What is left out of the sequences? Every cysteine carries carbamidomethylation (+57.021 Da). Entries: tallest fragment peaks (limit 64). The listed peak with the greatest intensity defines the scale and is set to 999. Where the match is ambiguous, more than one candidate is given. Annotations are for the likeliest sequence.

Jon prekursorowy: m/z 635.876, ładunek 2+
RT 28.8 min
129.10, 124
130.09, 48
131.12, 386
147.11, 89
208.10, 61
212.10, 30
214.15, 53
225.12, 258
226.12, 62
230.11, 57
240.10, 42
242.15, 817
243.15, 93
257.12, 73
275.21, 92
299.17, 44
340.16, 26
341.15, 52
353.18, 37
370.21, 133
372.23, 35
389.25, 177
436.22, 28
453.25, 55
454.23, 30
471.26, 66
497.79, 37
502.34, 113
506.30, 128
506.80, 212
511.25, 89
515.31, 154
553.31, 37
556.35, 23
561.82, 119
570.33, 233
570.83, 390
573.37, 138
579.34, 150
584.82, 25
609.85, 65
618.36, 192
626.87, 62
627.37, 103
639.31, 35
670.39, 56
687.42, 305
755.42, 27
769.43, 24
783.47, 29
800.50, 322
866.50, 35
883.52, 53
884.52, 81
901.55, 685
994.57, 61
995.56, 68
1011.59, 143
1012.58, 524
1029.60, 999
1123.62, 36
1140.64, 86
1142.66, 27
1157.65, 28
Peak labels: [(147.11, "y1 +K"), (275.21, "y2 +K"), (389.25, "y3 +N"), (502.34, "y4 +L"), (573.37, "y5 +A"), (687.42, "y6 +N"), (800.50, "y7 +L"), (901.55, "y8 +T"), (1029.60, "y9 +Q"), (515.31, "y9^2"), (1157.65, "y10 +Q"), (579.34, "y10^2"), (242.15, "b2 +LQ"), (370.21, "b3 +Q"), (471.26, "b4 +T"), (769.43, "b7 +LNA"), (129.10, "y1-H2O"), (130.09, "y1-NH3"), (372.23, "y3-NH3"), (556.35, "y5-NH3"), (670.39, "y6-NH3"), (783.47, "y7-NH3"), (884.52, "y8-NH3"), (1011.59, "y9-H2O"), (1012.58, "y9-NH3"), (506.30, "y9-H2O^2"), (506.80, "y9-NH3^2"), (1140.64, "y10-NH3"), (570.33, "y10-H2O^2"), (570.83, "y10-NH3^2"), (225.12, "b2-NH3"), (353.18, "b3-NH3"), (453.25, "b4-H2O"), (454.23, "b4-NH3"), (214.15, "a2"), (626.87, "p-H2O^2"), (627.37, "p-NH3^2"), (212.10, "internal-QT-H2O"), (230.11, "internal-QT"), (257.12, "internal-QQ"), (299.17, "internal-LNA")]
First choice: LQQTLNALNKK - very strong, 99%
Modifications: none | Explained intensity: 81% | Stretches of unproven order: none

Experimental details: Sample: Homo sapiens. Sample details: material: retinal pigment epithelium, organelle-enriched fraction; clinical group: no AMD (Minnesota Grading System stage 1). The digest was prepared with trypsin. Source instrument: Orbitrap Fusion Lumos.